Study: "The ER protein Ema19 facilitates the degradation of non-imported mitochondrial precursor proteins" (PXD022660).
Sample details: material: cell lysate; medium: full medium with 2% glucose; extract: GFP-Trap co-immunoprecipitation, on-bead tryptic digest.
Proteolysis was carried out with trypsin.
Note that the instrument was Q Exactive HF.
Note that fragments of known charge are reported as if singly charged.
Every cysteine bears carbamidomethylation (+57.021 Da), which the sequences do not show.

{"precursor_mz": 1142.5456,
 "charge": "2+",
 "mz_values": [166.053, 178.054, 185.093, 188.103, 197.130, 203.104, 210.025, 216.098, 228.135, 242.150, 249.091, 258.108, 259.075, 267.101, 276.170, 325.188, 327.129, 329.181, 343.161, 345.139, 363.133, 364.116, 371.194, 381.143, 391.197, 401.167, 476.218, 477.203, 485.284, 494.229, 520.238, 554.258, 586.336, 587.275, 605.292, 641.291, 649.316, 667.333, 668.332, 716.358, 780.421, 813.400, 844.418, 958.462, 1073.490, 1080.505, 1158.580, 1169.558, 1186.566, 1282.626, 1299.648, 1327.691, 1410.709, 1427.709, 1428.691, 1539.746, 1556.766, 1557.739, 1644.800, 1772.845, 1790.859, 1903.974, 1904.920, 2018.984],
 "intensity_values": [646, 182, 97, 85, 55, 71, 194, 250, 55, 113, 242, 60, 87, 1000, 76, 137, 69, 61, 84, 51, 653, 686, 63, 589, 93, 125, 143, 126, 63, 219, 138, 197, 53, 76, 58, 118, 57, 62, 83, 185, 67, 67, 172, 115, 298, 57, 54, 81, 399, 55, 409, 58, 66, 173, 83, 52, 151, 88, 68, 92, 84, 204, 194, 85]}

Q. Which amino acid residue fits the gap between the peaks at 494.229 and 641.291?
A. Gap: 147.062 | Match: phenylalanine (F) | Residue mass: 147.068

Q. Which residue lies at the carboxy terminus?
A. M, methionine.

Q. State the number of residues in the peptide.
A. A total of 19 residues.

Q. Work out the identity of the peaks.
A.
166.053  y1
188.103  int(NT-CO)
197.130  int(PV)
203.104  y2-CH4SO
216.098  int(NT)
228.135  int(VQ)
242.150  int(LQ)
249.091  y2-H2O
258.108  int(QE)
267.101  y2
276.170  b2
325.188  int(PVQ)
327.129  int(QES-H2O)
329.181  int(INT)
343.161  int(NDI)
345.139  int(QES)
363.133  y3-H2O
364.116  y3-NH3
371.194  int(LQE)
381.143  y3
391.197  b3
476.218  y4-H2O
477.203  y4-NH3
494.229  y4
520.238  b4
554.258  int(PVQND)
641.291  y5
716.358  b6
813.400  b14-H2O²⁺
844.418  b7
958.462  b8
1073.490  b9
1080.505  y9-H2O
1158.580  a10
1169.558  b10-NH3
1186.566  b10
1282.626  b11-NH3
1299.648  b11
1410.709  b12-NH3
1427.709  b12
1539.746  b13-NH3
1556.766  b13
1772.845  b15-H2O
1790.859  b15

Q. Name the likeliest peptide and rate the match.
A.
1. FKDEPVQNDILQESFINTM(ox): very strong

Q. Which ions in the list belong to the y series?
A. y1, y2, y3, y4 and y5.